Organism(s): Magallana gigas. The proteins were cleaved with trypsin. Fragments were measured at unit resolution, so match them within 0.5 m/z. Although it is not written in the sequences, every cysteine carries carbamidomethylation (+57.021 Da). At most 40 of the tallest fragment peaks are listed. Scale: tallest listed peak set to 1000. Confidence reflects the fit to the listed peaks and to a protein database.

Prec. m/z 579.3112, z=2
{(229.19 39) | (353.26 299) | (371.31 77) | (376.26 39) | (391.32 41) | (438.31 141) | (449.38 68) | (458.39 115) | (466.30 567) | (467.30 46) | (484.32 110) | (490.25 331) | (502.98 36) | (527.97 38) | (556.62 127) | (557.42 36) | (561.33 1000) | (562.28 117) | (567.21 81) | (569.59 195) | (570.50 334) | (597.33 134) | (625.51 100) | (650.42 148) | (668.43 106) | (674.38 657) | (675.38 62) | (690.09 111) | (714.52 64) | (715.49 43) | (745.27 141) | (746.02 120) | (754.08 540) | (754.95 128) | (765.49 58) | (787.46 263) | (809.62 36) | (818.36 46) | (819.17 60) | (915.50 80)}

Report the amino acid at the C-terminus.
K = lysine.

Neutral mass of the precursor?
Using (m/z − 1.00728) × 2, the mass is 1156.608 Da.

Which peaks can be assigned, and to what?
376.26 is y3 +NDK | 490.25 is y4 +N | 561.33 is y5 +A | 674.38 is y6 +L | 787.46 is y7 +I | 915.50 is y8 +Q | 458.39 is y8²⁺ | 371.31 is b3 +ELQ | 484.32 is b4 +I | 597.33 is b5 +L | 668.43 is b6 +A | 353.26 is b3-H2O | 466.30 is b4-H2O | 650.42 is b6-H2O | 765.49 is b7-NH3 | 570.50 is parent-H2O²⁺ | 562.28 is y5+i | 675.38 is y6+i

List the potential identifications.
ELQILANNDK
Match probability: 0.99

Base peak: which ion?
Identity of m/z 561.33: y5 - the last 5 residues (ANNDK), charge 1+.